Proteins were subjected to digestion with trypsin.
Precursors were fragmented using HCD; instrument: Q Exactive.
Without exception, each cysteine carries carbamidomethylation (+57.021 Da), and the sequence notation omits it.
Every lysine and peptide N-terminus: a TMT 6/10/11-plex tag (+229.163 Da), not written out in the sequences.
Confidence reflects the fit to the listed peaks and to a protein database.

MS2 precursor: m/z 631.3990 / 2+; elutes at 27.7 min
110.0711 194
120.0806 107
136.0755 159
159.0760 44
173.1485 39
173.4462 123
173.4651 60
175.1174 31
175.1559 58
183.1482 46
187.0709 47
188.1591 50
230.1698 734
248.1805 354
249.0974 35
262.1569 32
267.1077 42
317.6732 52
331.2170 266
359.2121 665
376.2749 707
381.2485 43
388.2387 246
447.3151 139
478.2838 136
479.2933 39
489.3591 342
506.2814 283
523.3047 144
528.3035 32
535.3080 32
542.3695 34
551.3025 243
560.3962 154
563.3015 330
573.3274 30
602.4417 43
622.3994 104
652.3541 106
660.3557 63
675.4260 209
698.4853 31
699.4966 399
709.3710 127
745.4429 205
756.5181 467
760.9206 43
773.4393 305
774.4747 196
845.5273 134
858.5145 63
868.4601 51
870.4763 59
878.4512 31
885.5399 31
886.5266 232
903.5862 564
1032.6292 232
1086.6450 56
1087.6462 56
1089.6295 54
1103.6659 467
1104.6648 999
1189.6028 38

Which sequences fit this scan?
EFGPILK, 99%

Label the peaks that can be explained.
376.2749 = y1 +K | 489.3591 = y2 +L | 602.4417 = y3 +I | 699.4966 = y4 +P | 756.5181 = y5 +G | 903.5862 = y6 +F | 359.2121 = b1 +E | 506.2814 = b2 +F | 563.3015 = b3 +G | 660.3557 = b4 +P | 773.4393 = b5 +I | 886.5266 = b6 +L | 331.2170 = a1 | 478.2838 = a2 | 535.3080 = a3 | 745.4429 = a5 | 622.3994 = precursor-H2O++ | 381.2485 = int. GPIL | 120.0806 = Imm-F | 230.1698 = whole tag

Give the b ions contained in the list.
b1, b2, b3, b4, b5 and b6.

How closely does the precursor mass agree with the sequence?
The calculated value is m/z 631.3997, and the resulting error is -1.0 ppm.

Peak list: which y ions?
y1, y2, y3, y4, y5 and y6.

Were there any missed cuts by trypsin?
No.